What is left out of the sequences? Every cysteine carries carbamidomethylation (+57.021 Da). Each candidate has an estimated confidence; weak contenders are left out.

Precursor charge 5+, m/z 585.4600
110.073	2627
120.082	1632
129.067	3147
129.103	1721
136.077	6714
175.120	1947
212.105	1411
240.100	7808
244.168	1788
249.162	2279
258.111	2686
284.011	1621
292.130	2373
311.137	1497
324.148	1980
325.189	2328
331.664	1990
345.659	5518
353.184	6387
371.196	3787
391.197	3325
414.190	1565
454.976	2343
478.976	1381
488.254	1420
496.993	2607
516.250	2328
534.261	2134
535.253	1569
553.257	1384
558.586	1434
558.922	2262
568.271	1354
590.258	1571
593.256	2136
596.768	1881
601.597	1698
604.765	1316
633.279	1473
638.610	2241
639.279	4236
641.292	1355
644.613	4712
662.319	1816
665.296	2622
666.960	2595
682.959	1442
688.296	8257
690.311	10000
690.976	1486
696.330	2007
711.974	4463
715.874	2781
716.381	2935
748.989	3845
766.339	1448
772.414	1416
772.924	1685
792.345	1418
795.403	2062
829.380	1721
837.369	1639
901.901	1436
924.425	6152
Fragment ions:
y1	175.120
y3	391.197
y5	593.256
y6	690.311
y6^2	345.659
y7^2	414.190
y8	924.425
y10^2	604.765
y12^2	766.339
y14^2	837.369
y14^3	558.586
y15^2	901.901
y15^3	601.597
y16^3	644.613
y17^3	688.296
y18^3	711.974
b2	258.111
b3	371.196
b4	534.261
b5	662.319
b2-H2O	240.100
b3-H2O	353.184
b4-H2O	516.250
internal-YQ	292.130
internal-WH	324.148
imm(H)	110.073
imm(Y)	136.077
y14^3+i	558.922
ID: EQLYQQAMEEAAWHHM[+15.9949]PHPSDSER [more likely than not]; or EQLYQQAM[+15.9949]EEAAWHHMPHPSDSER [less likely]
Protein match: CCR4-NOT transcription complex subunit 3 (CNOT3, O75175) | Organism: Homo sapiens

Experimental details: Taxonomy: Homo sapiens. Digest: trypsin. The data were collected using HCD fragmentation.